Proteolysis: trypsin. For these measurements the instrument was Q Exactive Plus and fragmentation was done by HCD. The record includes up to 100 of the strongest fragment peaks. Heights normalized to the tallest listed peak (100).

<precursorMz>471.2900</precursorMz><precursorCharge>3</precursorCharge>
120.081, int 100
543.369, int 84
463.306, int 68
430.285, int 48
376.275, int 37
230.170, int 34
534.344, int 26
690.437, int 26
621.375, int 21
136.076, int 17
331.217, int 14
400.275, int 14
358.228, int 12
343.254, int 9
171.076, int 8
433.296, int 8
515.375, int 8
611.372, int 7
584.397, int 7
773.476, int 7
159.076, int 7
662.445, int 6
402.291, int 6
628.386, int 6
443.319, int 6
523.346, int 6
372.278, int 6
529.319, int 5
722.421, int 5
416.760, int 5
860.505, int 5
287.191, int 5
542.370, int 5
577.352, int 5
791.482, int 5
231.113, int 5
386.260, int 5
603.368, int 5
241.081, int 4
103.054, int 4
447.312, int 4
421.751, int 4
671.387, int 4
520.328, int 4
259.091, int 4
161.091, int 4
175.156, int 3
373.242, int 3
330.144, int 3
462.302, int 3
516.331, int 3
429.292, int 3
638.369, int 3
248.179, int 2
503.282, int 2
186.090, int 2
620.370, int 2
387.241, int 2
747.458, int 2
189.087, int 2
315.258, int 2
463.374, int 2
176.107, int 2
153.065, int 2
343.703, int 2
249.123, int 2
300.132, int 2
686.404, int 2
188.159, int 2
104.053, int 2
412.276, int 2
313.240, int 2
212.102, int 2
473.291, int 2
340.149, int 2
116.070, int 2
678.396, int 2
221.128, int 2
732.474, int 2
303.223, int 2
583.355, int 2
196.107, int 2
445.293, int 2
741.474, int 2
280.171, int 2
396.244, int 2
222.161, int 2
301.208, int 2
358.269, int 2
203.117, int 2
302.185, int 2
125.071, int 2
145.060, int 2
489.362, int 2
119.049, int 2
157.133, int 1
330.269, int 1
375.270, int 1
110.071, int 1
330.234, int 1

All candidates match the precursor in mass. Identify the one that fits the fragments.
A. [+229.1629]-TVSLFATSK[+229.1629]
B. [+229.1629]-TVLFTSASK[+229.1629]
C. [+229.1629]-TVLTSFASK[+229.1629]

[+229.1629]-TVLFTSASK[+229.1629] (B). Match counts for b and y ions: 4 for A, 10 for B and 6 for C.

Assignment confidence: 99%
Explained peaks: 376.275 (y1+), 463.306 (y2+), 534.344 (y3+), 621.375 (y4+), 722.421 (y5+), 331.217 (b1+), 430.285 (b2+), 543.369 (b3+), 690.437 (b4+), 791.482 (b5+), 445.293 (y2-H2O+), 516.331 (y3-H2O+), 603.368 (y4-H2O+), 302.185 (y4-H2O++), 412.276 (b2-H2O+), 773.476 (b5-H2O+), 860.505 (b6-H2O+), 303.223 (a1+), 402.291 (a2+), 515.375 (a3+), 662.445 (a4+), 159.076 (internal-SA), 161.091 (internal-TS-CO), 171.076 (internal-TS-H2O), 189.087 (internal-TS), 221.128 (internal-FT-CO), 231.113 (internal-FT-H2O), 249.123 (internal-FT), 120.081 (imm F), 230.170 (whole tag)